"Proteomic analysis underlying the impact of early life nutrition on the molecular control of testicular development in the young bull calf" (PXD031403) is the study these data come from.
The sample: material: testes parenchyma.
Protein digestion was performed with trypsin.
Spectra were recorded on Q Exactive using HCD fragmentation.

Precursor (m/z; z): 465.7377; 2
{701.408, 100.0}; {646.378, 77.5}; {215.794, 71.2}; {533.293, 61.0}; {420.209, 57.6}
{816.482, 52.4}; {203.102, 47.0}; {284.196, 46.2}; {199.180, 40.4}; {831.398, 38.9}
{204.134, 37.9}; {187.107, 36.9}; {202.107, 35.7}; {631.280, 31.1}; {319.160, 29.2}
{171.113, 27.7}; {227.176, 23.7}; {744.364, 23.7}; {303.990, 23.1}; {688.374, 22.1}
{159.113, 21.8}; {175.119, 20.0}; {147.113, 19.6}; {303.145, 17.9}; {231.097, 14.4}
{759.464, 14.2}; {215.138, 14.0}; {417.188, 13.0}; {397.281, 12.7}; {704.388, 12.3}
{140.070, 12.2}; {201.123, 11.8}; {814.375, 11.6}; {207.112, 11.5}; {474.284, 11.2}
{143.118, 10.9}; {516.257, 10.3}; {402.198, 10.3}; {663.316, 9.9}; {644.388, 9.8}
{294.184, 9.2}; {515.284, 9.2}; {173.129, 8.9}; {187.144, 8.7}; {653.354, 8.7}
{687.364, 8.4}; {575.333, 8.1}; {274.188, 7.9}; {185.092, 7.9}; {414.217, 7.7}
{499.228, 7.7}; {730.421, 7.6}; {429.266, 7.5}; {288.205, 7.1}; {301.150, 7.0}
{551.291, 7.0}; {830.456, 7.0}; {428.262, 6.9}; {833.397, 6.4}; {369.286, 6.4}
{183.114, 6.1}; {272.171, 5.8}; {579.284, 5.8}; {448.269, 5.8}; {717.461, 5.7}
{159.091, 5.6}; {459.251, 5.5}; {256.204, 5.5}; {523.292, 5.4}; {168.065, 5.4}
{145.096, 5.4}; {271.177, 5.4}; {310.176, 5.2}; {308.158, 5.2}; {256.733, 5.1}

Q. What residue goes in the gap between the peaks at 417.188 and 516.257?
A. Difference 99.069, in line with valine (V) (residue mass 99.068).

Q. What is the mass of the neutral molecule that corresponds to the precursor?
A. Evaluating 2 × (m/z − 1.00728) gives 929.461 Da.

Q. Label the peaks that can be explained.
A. {"303.145": "y2 +HF", "417.188": "y3 +N", "516.257": "y4 +V", "631.280": "y5 +D", "744.364": "y6 +L", "831.398": "y7 +S", "187.107": "b2 +VS", "499.228": "y4-17", "814.375": "y7-17", "159.113": "a2"}

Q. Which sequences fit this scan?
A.
1. VSLDVNHF, probability 99%

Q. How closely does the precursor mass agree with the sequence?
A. The expected m/z is 465.7376, making the error +0.2 ppm.